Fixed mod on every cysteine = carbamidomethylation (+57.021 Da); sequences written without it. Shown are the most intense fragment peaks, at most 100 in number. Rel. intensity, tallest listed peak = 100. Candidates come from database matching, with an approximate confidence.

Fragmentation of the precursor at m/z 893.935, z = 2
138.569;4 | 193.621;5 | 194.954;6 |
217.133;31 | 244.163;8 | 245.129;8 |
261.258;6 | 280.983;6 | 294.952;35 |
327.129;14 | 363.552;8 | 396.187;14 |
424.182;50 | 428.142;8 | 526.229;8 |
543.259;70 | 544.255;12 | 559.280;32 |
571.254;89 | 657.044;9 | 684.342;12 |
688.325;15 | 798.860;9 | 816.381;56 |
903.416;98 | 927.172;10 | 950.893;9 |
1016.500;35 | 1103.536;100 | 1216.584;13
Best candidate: (pyro)-QTNPFLSLSGAEGSGGGPK
Certainty: near certain
Calculated mass: 1785.8533 Da
Intensity explained: 81%
Cleavages seen: 10 of 18
From protein: Protein AF-17 (MLLT6, P55198)
Location: 1060-1078
Measured neutral mass: 1785.855 Da
Residues whose order the peaks leave open: Q1-N3, G10-A11, G13-G17, P18-K19
Interpreted peaks:
y2	244.163
y7	559.280
y8	688.325
y10	816.381
y11	903.416
y12	1016.500
y13	1103.536
b3	327.129
b4	424.182
b5	571.254
b6	684.342
y13-H2O^2	543.259
a4	396.187
internal PF-CO	217.133
internal PF	245.129

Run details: The sample under study is from Homo sapiens. Peptide fragmentation: HCD.